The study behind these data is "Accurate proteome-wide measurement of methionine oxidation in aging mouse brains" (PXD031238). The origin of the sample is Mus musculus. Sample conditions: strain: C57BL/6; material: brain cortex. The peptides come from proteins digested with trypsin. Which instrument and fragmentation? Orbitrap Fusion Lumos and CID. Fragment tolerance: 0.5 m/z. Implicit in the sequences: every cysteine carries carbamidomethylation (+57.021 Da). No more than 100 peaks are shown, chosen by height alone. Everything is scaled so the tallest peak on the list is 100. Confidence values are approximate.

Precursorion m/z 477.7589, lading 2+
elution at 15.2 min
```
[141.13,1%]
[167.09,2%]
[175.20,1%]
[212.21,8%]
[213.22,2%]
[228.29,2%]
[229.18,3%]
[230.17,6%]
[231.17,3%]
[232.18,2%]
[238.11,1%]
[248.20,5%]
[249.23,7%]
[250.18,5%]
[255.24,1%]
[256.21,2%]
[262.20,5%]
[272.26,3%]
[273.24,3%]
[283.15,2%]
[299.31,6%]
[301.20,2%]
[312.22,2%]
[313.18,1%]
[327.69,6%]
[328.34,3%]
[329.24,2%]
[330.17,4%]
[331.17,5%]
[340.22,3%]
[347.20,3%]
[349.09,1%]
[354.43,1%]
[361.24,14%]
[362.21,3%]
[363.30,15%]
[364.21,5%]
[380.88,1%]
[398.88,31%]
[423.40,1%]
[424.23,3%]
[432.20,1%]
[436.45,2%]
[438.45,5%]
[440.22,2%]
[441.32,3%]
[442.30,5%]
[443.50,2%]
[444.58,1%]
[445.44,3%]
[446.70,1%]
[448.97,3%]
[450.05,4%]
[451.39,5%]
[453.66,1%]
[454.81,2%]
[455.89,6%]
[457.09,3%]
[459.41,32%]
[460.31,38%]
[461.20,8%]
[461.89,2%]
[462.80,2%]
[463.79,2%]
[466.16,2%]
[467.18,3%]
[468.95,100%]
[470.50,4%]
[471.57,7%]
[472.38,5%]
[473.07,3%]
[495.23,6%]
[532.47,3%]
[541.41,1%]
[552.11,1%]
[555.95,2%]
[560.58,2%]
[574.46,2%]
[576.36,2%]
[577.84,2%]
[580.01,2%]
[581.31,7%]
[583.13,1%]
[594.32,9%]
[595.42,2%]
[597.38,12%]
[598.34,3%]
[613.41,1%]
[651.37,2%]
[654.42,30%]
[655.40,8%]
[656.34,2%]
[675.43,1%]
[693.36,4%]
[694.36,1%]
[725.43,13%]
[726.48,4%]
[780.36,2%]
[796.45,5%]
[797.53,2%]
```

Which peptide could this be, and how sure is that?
{"GTAAGHVVSR": "secure, 99%"}

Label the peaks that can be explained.
212.21 [b3-H2O], 230.17 [b3], 262.20 [y2], 273.24 [a4], 283.15 [b4-H2O], 301.20 [b4], 340.22 [b5-H2O], 361.24 [y3], 362.21 [y3 13C], 363.30 [y7(2+)], 398.88 [y8(2+)], 442.30 [y4-H2O], 460.31 [y4], 461.20 [y4 13C], 468.95 [precursor-H2O(2+)], 495.23 [b6], 576.36 [b7-H2O], 594.32 [b7], 595.42 [b7 13C], 597.38 [y5], 598.34 [y5 13C], 654.42 [y6], 655.40 [y6 13C], 693.36 [b8], 694.36 [b8 13C], 725.43 [y7], 726.48 [y7 13C], 796.45 [y8], 797.53 [y8 13C]

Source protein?
Protocadherin gamma-C3 (Pcdhgc3, Q91XX1), residues 583 to 592.